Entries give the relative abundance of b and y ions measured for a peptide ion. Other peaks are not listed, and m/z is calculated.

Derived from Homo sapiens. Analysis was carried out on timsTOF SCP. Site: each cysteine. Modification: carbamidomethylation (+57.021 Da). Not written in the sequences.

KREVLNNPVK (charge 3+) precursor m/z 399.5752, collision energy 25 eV
343.234 72 y3+
370.724 53 b6++
427.746 100 b7++
476.272 91 b8++
513.314 56 b4+
571.320 78 y5+
684.404 72 y6+
740.441 31 b6+
854.484 29 b7+

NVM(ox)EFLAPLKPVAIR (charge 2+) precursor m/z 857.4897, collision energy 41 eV
490.197 45 b4+
555.361 49 y5+
683.456 51 y6+
750.349 48 b6+
893.593 100 y8+
964.630 44 y9+
1077.714 36 y10+
1224.783 25 y11+

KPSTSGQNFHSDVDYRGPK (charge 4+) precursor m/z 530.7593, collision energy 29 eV
310.679 50 y5++
400.698 85 b8++
414.235 25 b4+
417.727 46 y7++
457.288 46 y4+
475.241 61 y8++
501.267 23 b5+
558.288 46 b6+
586.278 56 b11++
587.286 51 y10++
620.352 56 y5+
643.792 36 b12++
660.820 20 y11++
686.347 22 b7+
717.842 26 y12++
735.378 44 y6+
800.390 18 b8+
810.382 100 y14++
834.447 23 y7+
904.422 22 y16++
947.458 42 b9+
949.474 13 y8+
1036.506 43 y9+

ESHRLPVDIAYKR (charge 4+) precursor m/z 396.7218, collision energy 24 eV
303.214 56 y2+
312.167 27 b5++
354.141 43 b3+
383.216 47 y6++
410.227 52 b7++
432.751 41 y7++
466.277 96 y3+
467.741 59 b8++
481.277 43 y8++
510.242 42 b4+
524.283 67 b9++
537.314 100 y4+
537.819 45 y9++
615.870 74 y10++
623.326 41 b5+
650.398 55 y5+
765.425 76 y6+
819.447 18 b7+
864.494 24 y7+
934.474 24 b8+